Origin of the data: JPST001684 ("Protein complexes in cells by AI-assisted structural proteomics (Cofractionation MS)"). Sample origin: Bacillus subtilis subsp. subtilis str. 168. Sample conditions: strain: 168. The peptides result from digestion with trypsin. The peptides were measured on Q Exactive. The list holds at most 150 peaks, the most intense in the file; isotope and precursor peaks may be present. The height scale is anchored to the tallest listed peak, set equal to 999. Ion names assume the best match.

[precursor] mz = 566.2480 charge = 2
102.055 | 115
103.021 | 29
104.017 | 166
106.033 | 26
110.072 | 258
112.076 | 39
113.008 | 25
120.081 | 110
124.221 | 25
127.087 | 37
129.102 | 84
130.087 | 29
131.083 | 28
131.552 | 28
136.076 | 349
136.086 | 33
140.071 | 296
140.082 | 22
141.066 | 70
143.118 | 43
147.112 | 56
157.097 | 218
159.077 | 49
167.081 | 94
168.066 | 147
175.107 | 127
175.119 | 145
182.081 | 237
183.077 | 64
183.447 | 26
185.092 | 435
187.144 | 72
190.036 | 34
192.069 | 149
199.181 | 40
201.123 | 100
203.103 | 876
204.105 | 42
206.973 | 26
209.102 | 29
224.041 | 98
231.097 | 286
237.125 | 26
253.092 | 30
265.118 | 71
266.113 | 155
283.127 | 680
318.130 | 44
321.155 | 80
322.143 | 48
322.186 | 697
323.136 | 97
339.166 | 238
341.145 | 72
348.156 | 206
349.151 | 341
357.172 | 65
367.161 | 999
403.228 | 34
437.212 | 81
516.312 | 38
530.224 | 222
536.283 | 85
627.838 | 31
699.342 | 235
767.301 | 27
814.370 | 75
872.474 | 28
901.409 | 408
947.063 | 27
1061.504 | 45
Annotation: 102.055 imm. E, 120.081 imm. F, 136.076 imm. Y, 175.119 y1, 203.103 a2, 204.105 a2 isotope, 231.097 b2, 318.130 b3, 322.186 y2, 437.212 y3, 536.283 y4, 699.342 y5, 814.370 y6, 901.409 y7
ID: TESDYVDFR (good, 90%)
Monoisotopic mass: 1130.4880 Da
Error: -5.8 ppm
Intensity explained: 34%
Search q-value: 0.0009
Protein match: CCA-adding enzyme (cca, P42977)
Residues: 85-93
Neutral mass: 1130.481 Da